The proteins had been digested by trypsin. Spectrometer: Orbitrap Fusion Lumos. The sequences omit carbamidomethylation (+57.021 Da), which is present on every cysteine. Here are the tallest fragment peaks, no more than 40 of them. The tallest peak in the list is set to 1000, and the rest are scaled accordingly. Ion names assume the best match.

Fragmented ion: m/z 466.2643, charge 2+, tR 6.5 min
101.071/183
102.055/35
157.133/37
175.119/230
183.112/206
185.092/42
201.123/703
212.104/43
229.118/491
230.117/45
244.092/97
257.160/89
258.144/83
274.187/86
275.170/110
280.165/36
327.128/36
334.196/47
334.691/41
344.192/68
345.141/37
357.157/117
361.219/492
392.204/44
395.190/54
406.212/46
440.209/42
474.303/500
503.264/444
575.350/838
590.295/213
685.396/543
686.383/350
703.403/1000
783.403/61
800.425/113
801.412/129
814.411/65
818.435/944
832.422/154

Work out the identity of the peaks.
101.071 = imm Q, 175.119 = y1, 201.123 = a2, 229.118 = b2, 244.092 = internal-DQ, 257.160 = y2-NH3, 274.187 = y2, 327.128 = internal-DQT-H2O, 344.192 = y3-NH3, 345.141 = internal-DQT, 361.219 = y3, 440.209 = b4-H2O, 474.303 = y4, 575.350 = y5, 685.396 = y6-H2O, 686.383 = y6-NH3, 703.403 = y6, 800.425 = y7-H2O, 801.412 = y7-NH3, 818.435 = y7

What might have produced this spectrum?
LDQTLSVR (secure)

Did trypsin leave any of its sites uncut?
The peptide contains none.

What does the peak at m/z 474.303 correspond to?
The m/z 474.303 peak is y4, meaning the last 4 residues (LSVR), charge 1+.

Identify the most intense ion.
The peak at m/z 703.403 is the ion y6, which here means the last 6 residues (QTLSVR), charge 1+.

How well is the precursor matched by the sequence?
The m/z calculates to 466.2640, so the error is +0.6 ppm.